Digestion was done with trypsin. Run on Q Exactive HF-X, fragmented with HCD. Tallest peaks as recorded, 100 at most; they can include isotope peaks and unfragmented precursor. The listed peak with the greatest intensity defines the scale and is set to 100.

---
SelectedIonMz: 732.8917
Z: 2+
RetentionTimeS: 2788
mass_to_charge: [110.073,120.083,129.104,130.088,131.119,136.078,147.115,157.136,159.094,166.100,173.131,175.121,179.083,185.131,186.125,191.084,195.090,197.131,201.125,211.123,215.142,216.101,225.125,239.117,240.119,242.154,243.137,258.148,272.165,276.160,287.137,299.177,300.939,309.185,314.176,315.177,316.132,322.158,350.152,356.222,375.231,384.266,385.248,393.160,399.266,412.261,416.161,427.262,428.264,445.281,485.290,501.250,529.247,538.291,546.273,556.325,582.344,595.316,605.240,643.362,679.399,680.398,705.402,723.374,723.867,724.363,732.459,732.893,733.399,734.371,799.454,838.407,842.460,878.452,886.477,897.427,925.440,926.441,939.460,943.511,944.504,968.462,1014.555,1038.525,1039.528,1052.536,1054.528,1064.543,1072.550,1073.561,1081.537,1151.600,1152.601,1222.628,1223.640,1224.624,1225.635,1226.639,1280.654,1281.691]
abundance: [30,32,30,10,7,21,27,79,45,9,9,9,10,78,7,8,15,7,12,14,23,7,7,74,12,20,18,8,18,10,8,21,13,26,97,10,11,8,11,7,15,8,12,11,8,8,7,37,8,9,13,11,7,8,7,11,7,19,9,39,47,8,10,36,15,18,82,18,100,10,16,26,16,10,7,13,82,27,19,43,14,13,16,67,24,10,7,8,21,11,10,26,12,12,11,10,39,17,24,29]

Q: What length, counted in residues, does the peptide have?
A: 13 residues.

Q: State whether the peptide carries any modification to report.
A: No, none.

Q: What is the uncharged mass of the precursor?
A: Result 1463.769 Da; calc: (m/z − 1.00728) × 2.

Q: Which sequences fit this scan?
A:
1. AIEILSNEGYVEK (99%)

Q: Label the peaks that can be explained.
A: 147.115 is y1, 276.160 is y2, 375.231 is y3, 538.291 is y4, 595.316 is y5, 724.363 is y6, 838.407 is y7, 925.440 is y8, 1038.525 is y9, 1151.600 is y10, 1280.654 is y11, 185.131 is b2, 314.176 is b3, 427.262 is b4, 129.104 is y1-H2O, 130.088 is y1-NH3, 258.148 is y2-H2O, 1072.550 is b10-H2O, 157.136 is a2, 399.266 is a4, 732.893 is prec^2, 356.222 is int IEI, 136.078 is immonium Y, 315.177 is b3 13C, 428.264 is b4 13C, 926.441 is y8 13C, 1039.528 is y9 13C, 1073.561 is b10-H2O 13C, 1152.601 is y10 13C
Likely also present: FGGGNILMKPAVAGSGVSAGGPVR (3+), giving 175.121 is y1, 485.290 is y5, 546.273 is b6, 556.325 is y6, 643.362 is y7, 799.454 is y9, 943.511 is y11